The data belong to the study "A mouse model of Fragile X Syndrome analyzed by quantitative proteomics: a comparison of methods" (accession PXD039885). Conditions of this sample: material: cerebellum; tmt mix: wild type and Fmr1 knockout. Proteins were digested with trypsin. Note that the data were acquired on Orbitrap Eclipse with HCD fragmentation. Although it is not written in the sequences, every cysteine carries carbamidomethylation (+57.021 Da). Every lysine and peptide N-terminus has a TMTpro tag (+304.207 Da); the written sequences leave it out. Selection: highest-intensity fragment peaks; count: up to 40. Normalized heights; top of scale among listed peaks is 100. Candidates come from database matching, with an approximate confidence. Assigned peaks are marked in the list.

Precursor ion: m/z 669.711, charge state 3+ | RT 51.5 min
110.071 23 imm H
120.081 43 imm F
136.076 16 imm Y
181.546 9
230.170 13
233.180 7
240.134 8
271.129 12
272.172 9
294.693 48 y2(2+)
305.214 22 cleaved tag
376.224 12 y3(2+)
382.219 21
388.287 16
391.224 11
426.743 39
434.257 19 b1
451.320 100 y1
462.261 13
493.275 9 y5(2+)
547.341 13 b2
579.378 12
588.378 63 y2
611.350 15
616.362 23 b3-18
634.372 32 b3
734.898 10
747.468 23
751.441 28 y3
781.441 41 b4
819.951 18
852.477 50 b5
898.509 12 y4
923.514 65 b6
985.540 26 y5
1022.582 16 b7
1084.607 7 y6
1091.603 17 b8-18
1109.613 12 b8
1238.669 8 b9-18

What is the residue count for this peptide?
Peptide length = 12 residues.

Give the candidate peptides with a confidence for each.
* ELSFAAVSFYHK 0.99

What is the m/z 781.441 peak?
m/z 781.441 is assigned as b4, that is, the first 4 residues (ELSF), charge 1+.

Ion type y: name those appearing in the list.
y1, y2, y3, y4, y5 and y6.

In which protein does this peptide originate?
Fatty acid synthase (Fasn, P19096), residues 2408 to 2419.